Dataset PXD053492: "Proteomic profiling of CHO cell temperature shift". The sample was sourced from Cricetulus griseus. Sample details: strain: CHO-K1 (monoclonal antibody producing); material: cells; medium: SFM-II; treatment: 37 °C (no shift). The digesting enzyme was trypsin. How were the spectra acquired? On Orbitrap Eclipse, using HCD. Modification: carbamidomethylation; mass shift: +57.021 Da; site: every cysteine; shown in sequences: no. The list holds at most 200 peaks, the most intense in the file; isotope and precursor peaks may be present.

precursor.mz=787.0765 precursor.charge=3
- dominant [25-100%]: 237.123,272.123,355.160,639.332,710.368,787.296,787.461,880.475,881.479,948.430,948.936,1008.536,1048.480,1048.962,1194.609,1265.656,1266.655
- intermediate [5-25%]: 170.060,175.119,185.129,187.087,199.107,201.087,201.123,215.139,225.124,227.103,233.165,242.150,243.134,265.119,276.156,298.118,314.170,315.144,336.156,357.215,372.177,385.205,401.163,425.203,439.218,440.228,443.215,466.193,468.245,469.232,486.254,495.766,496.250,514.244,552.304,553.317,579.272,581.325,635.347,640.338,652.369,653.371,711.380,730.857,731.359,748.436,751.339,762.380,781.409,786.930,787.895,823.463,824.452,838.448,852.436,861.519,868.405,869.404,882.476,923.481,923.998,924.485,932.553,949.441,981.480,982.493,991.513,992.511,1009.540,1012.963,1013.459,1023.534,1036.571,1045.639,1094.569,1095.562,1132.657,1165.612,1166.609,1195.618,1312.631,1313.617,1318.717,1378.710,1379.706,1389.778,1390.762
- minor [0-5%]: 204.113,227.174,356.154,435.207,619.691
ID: AAELEPEQLLAWQGLASLYEK
How sure: 99%
Modified residues: none | Chemical formula: C108H167N25O34 | Precursor error: -1.3 ppm | Explained intensity: 58% | Backbone bonds with an ion: 15 of 20 | From protein: Superkiller complex protein 3 (Ttc37, G3H761) | Residues: 66-86 | Neutral mass: 2358.208 Da | Stretches of unproven order: A1-E3, P6-Q8, E20-K21
Ion assignments: 880.475 y8 | 881.479 y8 13C | 272.123 b3 | 710.368 y6 | 355.160 internal-PEQ | 1265.656 y11 | 1194.609 y10 | 1008.536 y9 | 639.332 y5 | 1266.655 y11 13C | 981.480 b9 | 991.513 y9-NH3 | 514.244 b5 | 468.245 internal-PEQL | 439.218 y3 | 385.205 b4 | 868.405 b8 | 1195.618 y10 13C | 1009.540 y9 13C | 1165.612 b11 | 581.325 internal-PEQLL | 552.304 y4 | 243.134 internal-EL | 1094.569 b10 | 227.103 internal-EP | 823.463 y7 | 201.087 internal-AE | 276.156 y2 | 315.144 internal-WQ | 640.338 y5 13C | 992.511 y9-NH3 13C | 1378.710 y12 | 185.129 internal-LA | 882.476 y8 13C2 | 1379.706 y12 13C | 215.139 internal-EL-CO | 314.170 internal-AEL | 443.215 internal-AELE | 869.404 b8 13C | 225.124 internal-EL-H2O | 495.766 y9-H2O++ | 242.150 internal-QL | 1166.609 b11 13C | 496.250 b5-H2O | 201.123 internal-SL | 923.481 y16++ | 781.409 parent-NH3+++ | 357.215 a4 | 199.107 internal-EP-CO | 372.177 internal-ELE | 486.254 a5 | 227.174 internal-LL